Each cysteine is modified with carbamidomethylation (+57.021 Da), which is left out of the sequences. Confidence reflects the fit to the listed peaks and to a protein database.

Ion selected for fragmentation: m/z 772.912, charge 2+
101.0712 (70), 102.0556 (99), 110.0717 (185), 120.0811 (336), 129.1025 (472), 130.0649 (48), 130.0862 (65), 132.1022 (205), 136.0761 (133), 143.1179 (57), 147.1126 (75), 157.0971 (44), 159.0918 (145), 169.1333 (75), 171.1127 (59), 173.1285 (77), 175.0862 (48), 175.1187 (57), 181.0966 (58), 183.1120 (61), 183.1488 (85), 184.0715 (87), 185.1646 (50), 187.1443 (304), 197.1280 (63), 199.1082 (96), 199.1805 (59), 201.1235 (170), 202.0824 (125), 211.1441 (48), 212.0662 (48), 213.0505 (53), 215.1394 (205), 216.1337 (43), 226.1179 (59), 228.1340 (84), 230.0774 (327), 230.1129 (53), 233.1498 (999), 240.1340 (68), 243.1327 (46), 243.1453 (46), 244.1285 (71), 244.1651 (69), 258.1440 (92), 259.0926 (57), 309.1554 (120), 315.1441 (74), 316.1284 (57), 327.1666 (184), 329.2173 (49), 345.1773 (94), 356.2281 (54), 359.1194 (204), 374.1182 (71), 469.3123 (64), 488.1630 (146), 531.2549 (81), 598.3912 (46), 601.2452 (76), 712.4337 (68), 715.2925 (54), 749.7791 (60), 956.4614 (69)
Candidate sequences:
1. NDEELNKLLSGVTI, probability 0.99
Molecular formula: C66H113N17O25; Theoretical neutral mass: 1543.8094 Da; Explained intensity: 43%; Backbone bonds with an ion: 8 of 13; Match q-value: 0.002; Termini: one end was not made by the enzyme; Order taken from the database: N1-D2, K7-L8, L9-V12
Explained peaks: imm E = 102.0556; y1 = 132.1022; a2 = 202.0824; b2-H2O = 212.0662; b2-NH3 = 213.0505; y2-H2O = 215.1394; int(SGV-H2O) = 226.1179; b2 = 230.0774; y2 = 233.1498; int(LSG-H2O) = 240.1340; int(SGV) = 244.1285; int(LSG) = 258.1440; int(SGVT) = 345.1773; int(LNK) = 356.2281; b3 = 359.1194; int(DEE) = 374.1182; int(LNKL) = 469.3123; b4 = 488.1630; b5 = 601.2452; b6 = 715.2925; b8 = 956.4614

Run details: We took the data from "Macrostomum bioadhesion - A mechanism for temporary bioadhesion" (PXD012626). Source organism: Macrostomum lignano. Experimental condition: strain: DV1. For digestion, trypsin was used. Spectra from Q Exactive, fragmentation method HCD.